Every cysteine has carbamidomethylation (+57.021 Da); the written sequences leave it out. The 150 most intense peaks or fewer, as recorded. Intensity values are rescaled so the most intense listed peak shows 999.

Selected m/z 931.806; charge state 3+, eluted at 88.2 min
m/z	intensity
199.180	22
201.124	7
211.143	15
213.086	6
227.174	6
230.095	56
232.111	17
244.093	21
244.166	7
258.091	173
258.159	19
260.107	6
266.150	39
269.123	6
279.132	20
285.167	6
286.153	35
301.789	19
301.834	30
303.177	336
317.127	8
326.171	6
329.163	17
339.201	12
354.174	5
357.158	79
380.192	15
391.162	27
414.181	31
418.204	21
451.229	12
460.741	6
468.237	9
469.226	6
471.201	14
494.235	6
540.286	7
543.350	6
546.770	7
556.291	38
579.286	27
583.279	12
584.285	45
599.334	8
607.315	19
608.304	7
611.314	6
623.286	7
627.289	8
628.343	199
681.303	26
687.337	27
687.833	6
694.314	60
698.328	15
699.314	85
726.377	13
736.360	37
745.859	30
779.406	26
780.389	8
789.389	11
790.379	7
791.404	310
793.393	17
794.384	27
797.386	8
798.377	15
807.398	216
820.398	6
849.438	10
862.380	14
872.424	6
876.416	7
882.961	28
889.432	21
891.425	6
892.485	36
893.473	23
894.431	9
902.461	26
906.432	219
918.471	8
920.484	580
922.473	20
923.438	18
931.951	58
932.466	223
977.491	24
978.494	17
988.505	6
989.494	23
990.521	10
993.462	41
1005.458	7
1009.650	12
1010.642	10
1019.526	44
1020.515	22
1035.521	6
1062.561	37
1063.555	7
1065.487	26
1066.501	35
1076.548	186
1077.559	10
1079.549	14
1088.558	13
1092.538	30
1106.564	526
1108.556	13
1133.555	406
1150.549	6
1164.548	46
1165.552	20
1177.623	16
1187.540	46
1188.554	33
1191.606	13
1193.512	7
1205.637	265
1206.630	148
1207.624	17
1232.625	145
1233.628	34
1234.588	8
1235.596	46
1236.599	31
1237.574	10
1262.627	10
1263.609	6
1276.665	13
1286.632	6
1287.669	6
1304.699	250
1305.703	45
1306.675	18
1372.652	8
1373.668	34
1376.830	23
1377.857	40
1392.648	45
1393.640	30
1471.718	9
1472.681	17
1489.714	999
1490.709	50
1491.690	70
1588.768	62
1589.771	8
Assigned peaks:
199.180,int LI-CO
211.143,int PI
227.174,int LI
230.095,int PC-CO
232.111,int CV-CO
244.093,int QD
258.091,int PC
260.107,int CV
266.150,y4²⁺
285.167,y2-H2O
286.153,y2-NH3
303.177,y2
317.127,int CVG
326.171,int PID
357.158,int VPC
380.192,int LEH
414.181,int PCVG
418.204,y3
451.229,b4
460.741,b8²⁺
471.201,int PCVGG
494.235,int HQDL
579.286,b5
584.285,int PCVGGI
608.304,y11-NH3²⁺
611.314,y5-NH3
628.343,y5
694.314,b6
736.360,y13-H2O²⁺
779.406,a7
789.389,b7-H2O
790.379,b7-NH3
791.404,y6
807.398,b7
892.485,a8
902.461,b8-H2O
906.432,y7
920.484,b8
1019.526,y8
1076.548,y9
1077.559,y9 isotope
1088.558,b9-H2O
1106.564,b9
1133.555,y10
1205.637,b10
1206.630,b10 isotope
1207.624,b10 2nd isotope
1232.625,y11
1233.628,y11 isotope
1287.669,b11-NH3
1304.699,b11
1305.703,b11 isotope
1392.648,y12
1393.640,y12 isotope
1472.681,y13-NH3
1489.714,y13
1490.709,y13 isotope
1588.768,y14
1589.771,y14 isotope
Candidates:
1. ALEHQDLIWVVPCVGGIDYPIDQR | 0.99
Mods: only the fixed ones
Chemical formula: C126H193N33O37S
Backbone bonds with an ion: 19 of 23
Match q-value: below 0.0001
Species: Sordaria macrospora
Residues whose order the peaks leave open: A1-H4, Q23-R24

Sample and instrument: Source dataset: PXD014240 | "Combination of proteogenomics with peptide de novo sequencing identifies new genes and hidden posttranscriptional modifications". Sampled organism(s): Sordaria macrospora. Conditions of this sample: strain: R19027 (wild type); genotype: wild type; genome: PRJNA391581; material: mycelium; time: 7 days; medium: BMM liquid medium; method: trypsin digestion, pH 8. The enzyme used for digestion was trypsin.